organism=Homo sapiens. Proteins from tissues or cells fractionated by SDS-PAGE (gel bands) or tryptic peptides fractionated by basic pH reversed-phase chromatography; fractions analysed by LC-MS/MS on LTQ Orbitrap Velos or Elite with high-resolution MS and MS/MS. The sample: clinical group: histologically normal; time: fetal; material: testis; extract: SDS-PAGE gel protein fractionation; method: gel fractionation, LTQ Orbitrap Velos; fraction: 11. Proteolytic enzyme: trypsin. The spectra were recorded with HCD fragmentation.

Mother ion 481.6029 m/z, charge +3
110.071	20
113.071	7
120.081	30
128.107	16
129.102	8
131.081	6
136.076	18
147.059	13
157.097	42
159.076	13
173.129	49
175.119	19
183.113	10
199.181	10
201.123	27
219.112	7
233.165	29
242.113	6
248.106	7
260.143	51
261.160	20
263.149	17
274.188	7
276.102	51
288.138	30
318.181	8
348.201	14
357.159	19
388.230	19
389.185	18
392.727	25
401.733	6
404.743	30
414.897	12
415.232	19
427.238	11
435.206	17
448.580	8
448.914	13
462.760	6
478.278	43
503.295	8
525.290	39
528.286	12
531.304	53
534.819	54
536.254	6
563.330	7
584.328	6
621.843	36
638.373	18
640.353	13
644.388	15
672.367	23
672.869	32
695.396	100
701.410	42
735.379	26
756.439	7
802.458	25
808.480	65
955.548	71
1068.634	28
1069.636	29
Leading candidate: [Carbamyl]-VTMLFLGLHNVR - 0.99
Molecular formula: C65H107N19O16S
Precursor error: +0.3 ppm
Share of listed intensity explained: 46%
Backbone bonds with an ion: 9 of 11
Species: Homo sapiens
Peak identities: y1+ at 175.119, y2+ at 274.188, y3+ at 388.230, y4+ at 525.290, y4++ at 263.149, y5+ at 638.373, y6+ at 695.396, y6++ at 348.201, y7+ at 808.480, y7++ at 404.743, y8+ at 955.548, y8++ at 478.278, y9+ at 1068.634, y9++ at 534.819, b9++ at 528.286, b3-H2O+ at 357.159, int. LF-CO at 233.165, int. LF at 261.160, int. FLG at 318.181, immonium H at 110.071, immonium F at 120.081, y9+ isotope at 1069.636